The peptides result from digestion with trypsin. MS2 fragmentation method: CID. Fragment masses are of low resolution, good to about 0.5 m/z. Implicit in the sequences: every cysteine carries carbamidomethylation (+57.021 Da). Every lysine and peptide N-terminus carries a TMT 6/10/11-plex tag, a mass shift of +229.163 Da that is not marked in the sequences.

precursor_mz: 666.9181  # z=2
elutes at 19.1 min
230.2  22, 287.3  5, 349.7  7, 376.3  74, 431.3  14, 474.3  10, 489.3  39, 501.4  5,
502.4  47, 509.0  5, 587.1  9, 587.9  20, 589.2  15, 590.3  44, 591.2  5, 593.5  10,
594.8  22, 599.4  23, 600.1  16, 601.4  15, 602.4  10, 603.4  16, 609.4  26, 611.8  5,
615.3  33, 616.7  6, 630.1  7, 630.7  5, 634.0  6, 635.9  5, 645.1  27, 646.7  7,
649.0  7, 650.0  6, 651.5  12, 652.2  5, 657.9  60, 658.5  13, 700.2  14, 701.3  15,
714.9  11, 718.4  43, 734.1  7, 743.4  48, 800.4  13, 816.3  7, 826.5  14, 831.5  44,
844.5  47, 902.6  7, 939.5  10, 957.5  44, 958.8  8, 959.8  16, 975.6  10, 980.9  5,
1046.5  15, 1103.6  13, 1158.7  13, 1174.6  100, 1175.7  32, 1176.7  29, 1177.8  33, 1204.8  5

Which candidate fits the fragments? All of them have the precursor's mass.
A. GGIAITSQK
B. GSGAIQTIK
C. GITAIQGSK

Option B: GSGAIQTIK. Series b and y, matched ions: 5 for A, 15 for B and 5 for C.

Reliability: 99%
Peak assignments: 376.3 y1+ | 657.9 precursor-H2O++ | 743.4 b6+ | 844.5 b7+ | 502.4 b4+ | 590.3 y3+ | 831.5 y5+ | 957.5 b8+ | 718.4 y4+ | 489.3 y2+ | 615.3 b5+ | 1046.5 y8+ | 431.3 b3+ | 474.3 a4+ | 939.5 b8-H2O+ | 902.6 y6+ | 591.2 y3+ iso1 | 287.3 b1+